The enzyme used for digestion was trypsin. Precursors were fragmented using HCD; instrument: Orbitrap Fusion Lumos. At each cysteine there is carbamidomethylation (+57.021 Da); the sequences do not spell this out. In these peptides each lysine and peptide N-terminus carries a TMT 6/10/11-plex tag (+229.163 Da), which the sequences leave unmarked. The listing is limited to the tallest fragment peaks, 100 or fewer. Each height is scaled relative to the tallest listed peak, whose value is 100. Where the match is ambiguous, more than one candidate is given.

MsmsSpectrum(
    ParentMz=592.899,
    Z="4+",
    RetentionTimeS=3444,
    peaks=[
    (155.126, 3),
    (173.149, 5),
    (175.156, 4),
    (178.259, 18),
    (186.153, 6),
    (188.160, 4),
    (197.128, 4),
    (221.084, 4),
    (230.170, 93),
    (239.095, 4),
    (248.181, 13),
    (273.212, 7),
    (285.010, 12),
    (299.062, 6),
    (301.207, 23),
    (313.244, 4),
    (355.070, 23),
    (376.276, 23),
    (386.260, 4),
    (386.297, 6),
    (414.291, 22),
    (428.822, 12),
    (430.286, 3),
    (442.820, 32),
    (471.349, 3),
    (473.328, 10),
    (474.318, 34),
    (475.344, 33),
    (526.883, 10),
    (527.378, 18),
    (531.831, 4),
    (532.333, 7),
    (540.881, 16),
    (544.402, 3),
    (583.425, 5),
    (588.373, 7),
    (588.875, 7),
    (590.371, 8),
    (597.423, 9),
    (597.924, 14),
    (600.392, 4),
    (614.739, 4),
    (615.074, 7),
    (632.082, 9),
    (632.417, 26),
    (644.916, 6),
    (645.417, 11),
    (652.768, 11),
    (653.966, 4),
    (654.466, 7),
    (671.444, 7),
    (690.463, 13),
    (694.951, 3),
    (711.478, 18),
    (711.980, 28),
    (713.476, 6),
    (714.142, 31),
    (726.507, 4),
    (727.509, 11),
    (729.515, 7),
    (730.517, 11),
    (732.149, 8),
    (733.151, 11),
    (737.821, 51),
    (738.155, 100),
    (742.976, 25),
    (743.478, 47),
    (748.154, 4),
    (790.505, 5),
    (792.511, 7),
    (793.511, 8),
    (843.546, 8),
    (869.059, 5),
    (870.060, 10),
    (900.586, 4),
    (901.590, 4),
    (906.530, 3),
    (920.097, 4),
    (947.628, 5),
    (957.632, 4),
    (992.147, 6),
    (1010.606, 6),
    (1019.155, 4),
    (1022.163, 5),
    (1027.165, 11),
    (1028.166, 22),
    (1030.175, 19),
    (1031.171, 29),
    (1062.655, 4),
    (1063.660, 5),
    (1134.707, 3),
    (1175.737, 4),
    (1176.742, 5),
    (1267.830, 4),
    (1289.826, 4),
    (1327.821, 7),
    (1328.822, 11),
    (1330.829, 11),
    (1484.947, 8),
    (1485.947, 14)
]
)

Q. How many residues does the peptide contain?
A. 13 residues long.

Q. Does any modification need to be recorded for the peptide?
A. No modification to report.

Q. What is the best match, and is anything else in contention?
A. AIIKPVIIDKDVK
Probability: 99%

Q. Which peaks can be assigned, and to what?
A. cleaved tag = 230.170 | y4++ = 474.318 | y2+ = 475.344 | b4++ = 442.820 | b9++ isotope = 711.980 | y9++ = 742.976 | y1+ = 376.276 | b1+ = 301.207 | b2+ = 414.291 | b3+ = 527.378 | b9++ = 711.478 | b6++ = 540.881 | y9+ isotope = 1485.947 | b11+++ = 632.082 | b7++ = 597.423 | y3+ = 590.371 | y9+ = 1484.947 | y10+++ isotope = 615.074 | a1+ = 273.212 | y6++ isotope = 588.875 | b8++ isotope = 654.466 | y6++ = 588.373 | y7++ = 644.916 | a2+ = 386.297 | y4+ = 947.628 | y6+ isotope = 1176.742 | y5+ isotope = 1063.660 | b8++ = 653.966 | y5++ = 531.831 | y5+ = 1062.655 | y6+ = 1175.737 | y10+++ = 614.739

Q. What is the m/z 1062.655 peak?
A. The peak at m/z 1062.655 is the ion y5+, which here means the last 5 residues (DKDVK), charge 1+.

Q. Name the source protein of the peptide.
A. Leucine zipper protein 1 (Luzp1, A0A3L7I8J7), residues 752 to 764; the same sequence is also encoded elsewhere (other genes: 1).

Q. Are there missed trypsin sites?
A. The number of missed sites is 1: after K10.

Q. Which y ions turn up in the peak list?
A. y1, y2, y3, y4, y5, y6, y7, y9 and y10.